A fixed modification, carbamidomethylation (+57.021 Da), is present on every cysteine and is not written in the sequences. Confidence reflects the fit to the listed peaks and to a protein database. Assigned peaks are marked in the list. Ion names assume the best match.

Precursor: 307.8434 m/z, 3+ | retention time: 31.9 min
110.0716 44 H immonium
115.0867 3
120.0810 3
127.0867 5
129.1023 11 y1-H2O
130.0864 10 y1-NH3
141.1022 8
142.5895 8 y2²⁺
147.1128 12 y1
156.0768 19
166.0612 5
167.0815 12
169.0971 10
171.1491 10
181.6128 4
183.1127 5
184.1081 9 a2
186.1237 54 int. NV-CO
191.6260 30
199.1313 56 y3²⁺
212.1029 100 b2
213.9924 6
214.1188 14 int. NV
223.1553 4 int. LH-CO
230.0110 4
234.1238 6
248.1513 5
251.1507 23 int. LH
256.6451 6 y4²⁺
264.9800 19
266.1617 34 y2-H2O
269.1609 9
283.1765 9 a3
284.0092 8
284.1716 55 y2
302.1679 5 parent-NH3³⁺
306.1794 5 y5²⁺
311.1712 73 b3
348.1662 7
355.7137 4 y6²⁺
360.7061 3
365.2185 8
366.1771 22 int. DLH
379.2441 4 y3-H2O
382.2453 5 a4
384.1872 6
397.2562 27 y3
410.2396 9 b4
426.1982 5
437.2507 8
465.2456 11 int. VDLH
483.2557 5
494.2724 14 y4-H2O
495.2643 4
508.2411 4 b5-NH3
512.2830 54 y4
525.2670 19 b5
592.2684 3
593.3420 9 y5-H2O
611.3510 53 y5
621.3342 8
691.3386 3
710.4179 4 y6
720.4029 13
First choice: PNVVDLHK
Probability correct: 0.99
Runners-up: none found
Mods: none
Chemical formula: C41H68N12O12
Calculated monoisotopic mass: 920.5080 Da
Explained intensity: 76%
Backbone bonds with an ion: 6 of 7
Order not shown by the fragments: P1-N2

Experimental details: Sample species: Homo sapiens. Fragmentation was carried out by HCD.